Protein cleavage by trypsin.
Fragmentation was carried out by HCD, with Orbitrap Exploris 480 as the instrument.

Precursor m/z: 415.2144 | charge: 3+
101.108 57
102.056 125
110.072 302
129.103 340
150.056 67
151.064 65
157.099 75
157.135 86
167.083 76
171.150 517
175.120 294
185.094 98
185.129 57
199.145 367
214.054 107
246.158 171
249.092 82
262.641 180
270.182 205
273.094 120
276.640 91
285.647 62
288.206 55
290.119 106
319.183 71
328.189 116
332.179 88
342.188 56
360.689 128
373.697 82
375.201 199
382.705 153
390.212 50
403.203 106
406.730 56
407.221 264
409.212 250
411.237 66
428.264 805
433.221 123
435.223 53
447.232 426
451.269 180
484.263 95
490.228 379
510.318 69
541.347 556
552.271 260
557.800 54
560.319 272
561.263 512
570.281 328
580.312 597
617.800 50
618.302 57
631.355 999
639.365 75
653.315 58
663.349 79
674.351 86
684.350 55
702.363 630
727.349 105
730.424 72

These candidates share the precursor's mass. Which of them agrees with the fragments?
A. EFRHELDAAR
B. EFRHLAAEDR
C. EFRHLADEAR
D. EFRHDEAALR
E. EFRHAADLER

C = EFRHLADEAR.

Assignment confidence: confident
Peak annotations: a1+ 102.056; imm H 110.072; y1+ 175.120; y2+ 246.158; b4-H2O++ 276.640; b4++ 285.647; b5++ 342.188; y3+ 375.201; precursor-H2O+++ 409.212; b3+ 433.221; b7++ 435.223; y8++ 484.263; y4+ 490.228; b4-H2O+ 552.271; y9++ 557.800; y5+ 561.263; b4+ 570.281; y6+ 674.351
Probably mixed in: VVALGGTGR (2+, m/z 415.25): b2+ 199.145; b3+ 270.182; y4+ 390.212; y5+ 447.232; y6+ 560.319; y7+ 631.355; y8+ 730.424